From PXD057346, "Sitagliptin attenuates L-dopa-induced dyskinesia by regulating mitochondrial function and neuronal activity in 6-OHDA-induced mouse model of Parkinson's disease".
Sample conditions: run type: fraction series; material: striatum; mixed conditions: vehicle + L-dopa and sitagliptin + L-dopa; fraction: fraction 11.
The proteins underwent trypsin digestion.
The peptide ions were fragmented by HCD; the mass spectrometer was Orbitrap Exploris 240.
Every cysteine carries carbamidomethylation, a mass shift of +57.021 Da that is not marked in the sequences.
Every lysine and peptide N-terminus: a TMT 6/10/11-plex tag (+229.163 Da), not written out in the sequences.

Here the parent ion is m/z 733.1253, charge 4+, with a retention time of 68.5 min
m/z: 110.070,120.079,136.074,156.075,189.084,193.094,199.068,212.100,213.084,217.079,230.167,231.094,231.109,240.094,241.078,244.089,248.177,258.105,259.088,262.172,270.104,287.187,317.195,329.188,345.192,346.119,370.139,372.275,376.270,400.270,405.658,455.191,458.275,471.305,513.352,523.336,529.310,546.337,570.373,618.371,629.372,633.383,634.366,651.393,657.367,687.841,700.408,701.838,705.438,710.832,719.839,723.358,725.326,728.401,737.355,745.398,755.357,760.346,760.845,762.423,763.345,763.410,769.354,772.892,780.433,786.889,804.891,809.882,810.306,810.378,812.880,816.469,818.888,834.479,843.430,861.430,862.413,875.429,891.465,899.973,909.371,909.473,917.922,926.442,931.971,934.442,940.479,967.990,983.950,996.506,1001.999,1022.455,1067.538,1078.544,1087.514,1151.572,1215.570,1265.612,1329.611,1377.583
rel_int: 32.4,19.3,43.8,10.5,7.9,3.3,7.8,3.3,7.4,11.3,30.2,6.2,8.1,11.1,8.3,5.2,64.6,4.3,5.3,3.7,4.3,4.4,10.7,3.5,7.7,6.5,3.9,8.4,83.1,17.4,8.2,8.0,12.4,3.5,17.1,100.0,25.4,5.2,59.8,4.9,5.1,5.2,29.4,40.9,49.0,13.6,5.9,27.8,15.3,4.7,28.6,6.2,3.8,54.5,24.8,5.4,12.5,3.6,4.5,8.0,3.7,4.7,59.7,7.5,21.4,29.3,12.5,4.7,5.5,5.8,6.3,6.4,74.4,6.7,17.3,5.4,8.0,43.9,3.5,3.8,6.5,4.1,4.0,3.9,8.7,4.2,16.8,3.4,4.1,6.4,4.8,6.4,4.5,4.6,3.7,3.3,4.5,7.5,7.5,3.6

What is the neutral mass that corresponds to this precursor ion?
The calculation (m/z − 1.00728) × 4 returns 2928.472 Da.

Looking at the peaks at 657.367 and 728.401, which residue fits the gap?
gap=71.034; residue=alanine (A); residue mass=71.037

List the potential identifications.
1. DLAQAPDM(ox)QGGHAVLIASEEQFK, 0.99

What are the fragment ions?
523.34 (y2), 376.27 (y1), 818.89 (b14 2+), 769.35 (b13 2+), 728.40 (b5), 657.37 (b4), 875.43 (b15 2+), 651.39 (y3), 110.07 (H immonium), 230.17 (whole tag), 634.37 (y3-NH3), 529.31 (b3), 780.43 (y4), 120.08 (F immonium), 940.48 (b7), 458.28 (b2), 217.08 (internal SE), 240.09 (internal EQ-H2O), 317.20 (a1), 931.97 (b16 2+), 241.08 (internal EE-H2O), 762.42 (y4-H2O), 189.08 (internal SE-CO), 199.07 (internal SE-H2O), 345.19 (b1), 1265.61 (b11-CH4SO), 1329.61 (b11), 213.08 (internal PD), 346.12 (internal SEE), 996.51 (y6), 231.09 (internal EE-CO), 700.41 (a5), 810.38 (b14-NH3 2+), 259.09 (internal EE), 633.38 (y3-H2O), 629.37 (a4), 1002.00 (b18-H2O 2+), 763.41 (y4-NH3), 809.88 (b14-H2O 2+), 1215.57 (b9), 1067.54 (y7), 760.85 (b13-NH3 2+), 258.11 (internal EQ), 909.47 (y5), 725.33 (b12-NH3 2+), 262.17 (y2 2+), 1087.51 (b8), 760.35 (b13-H2O 2+), 891.47 (y5-H2O), 1151.57 (b9-CH4SO)